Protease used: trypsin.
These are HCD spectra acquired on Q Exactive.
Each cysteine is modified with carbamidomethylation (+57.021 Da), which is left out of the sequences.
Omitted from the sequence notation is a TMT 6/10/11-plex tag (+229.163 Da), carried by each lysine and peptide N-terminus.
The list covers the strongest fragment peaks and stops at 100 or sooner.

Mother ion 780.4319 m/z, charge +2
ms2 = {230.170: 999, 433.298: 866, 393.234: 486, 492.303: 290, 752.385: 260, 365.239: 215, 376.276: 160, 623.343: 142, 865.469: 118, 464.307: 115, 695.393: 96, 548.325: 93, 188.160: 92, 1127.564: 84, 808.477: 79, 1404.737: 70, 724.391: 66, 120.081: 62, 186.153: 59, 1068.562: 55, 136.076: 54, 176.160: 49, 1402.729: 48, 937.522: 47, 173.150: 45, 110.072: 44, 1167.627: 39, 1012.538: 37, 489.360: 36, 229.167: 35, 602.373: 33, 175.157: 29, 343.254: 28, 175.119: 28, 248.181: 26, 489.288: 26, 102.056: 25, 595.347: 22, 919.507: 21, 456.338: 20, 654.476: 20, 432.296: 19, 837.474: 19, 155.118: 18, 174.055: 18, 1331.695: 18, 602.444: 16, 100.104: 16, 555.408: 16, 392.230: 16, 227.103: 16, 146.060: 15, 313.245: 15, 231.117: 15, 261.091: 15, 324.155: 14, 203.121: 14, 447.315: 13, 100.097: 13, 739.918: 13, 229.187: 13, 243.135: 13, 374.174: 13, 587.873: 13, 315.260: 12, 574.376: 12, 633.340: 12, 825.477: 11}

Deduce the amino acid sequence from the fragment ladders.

From precursor m/z 780.4319 and charge 2+, the neutral mass comes to 1558.849 Da.

Start at 19.018 (water plus a proton) and follow the y series from the C-terminus:
y1 376.276: +357.258 = K(+229.16)
y2 433.298: +57.022 = G
y3 548.325: +115.027 = D
y4 695.393: +147.068 = F
y5 808.477: +113.084 = L/I
y6 937.522: +129.045 = E
y7 1068.562: +131.040 = M
y8 1167.627: +99.065 = V
From the final y ion to the full peptide (MH+): 392.23 = Y with the terminal +229.16

Starting from a proton (1.007), the b series reads from the N-terminus:
b1 393.234: +392.227 = Y with the terminal +229.16
b2 492.303: +99.069 = V
b3 623.343: +131.040 = M
b4 752.385: +129.042 = E
b5 865.469: +113.084 = L/I
b6 1012.538: +147.069 = F
b7 1127.564: +115.026 = D
Taking water and the last b ion from MH+ leaves 414.28 = perhaps G + K(+229.16) (order unknown)

Peptide match YVMELFDGK; calc. mass 1558.847 Da. Note that the steps do not separate L from I.

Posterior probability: 99%
Ion assignments: 376.276 = y1, 433.298 = y2, 548.325 = y3, 695.393 = y4, 808.477 = y5, 937.522 = y6, 1068.562 = y7, 1167.627 = y8, 393.234 = b1, 492.303 = b2, 623.343 = b3, 752.385 = b4, 865.469 = b5, 1012.538 = b6, 1127.564 = b7, 919.507 = y6-18, 365.239 = a1, 464.307 = a2, 595.347 = a3, 724.391 = a4, 837.474 = a5, 203.121 = int VM-28, 231.117 = int VM, 243.135 = int EL, 261.091 = int ME, 374.174 = int MEL, 102.056 = Imm-E, 120.081 = Imm-F, 136.076 = Imm-Y, 230.170 = intact tag